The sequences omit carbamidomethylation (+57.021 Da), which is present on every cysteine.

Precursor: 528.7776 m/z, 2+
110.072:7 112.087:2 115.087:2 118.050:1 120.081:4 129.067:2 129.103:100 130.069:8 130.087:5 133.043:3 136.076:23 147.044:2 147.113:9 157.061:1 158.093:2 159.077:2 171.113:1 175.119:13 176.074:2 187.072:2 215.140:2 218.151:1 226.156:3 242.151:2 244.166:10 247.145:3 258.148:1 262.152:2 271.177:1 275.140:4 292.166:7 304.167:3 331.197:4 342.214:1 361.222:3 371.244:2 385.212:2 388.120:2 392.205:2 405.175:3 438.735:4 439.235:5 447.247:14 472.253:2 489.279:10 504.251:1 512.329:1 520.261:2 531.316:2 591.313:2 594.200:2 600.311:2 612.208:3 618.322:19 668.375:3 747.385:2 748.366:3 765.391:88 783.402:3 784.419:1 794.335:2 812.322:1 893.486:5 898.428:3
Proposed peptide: YKFEQVSR (near certain)
Molecular formula: C48H73N13O14 | Monoisotopic mass: 1055.5400 Da | Error: +0.6 ppm | Intensity explained: 51% | Bonds covered: 7 of 7 | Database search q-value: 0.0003 | Protein: Uncharacterized protein (A0A8R2DJC1) | Protein positions: 90-97 | Residues whose order the peaks leave open: none
Peak annotations: y6 at 765.391, immonium Y at 136.076, y5 at 618.322, y7 2+ at 447.247, y1 at 175.119, y4 at 489.279, b2 at 292.166, y7 at 893.486, b3 at 439.235, b2-NH3 at 275.140, immonium F at 120.081, y7-NH3 2+ at 438.735, internal-FEQ at 405.175, y3 at 361.222, y6-NH3 at 748.366, y2 at 262.152, y1-NH3 at 158.093, y6-H2O at 747.385, y5-H2O at 600.311, y4-NH3 at 472.253, immonium R-NH3 at 112.087, p-NH3 2+ at 520.261

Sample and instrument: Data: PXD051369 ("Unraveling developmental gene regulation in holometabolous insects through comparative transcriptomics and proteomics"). Sample species: Bombyx mori. The sample: material: whole animal; time: pupa, day 3 post-pupation; stage: pupa. Protein cleavage by trypsin. The fragmentation method was HCD, and the measurements were made on Orbitrap Exploris 480.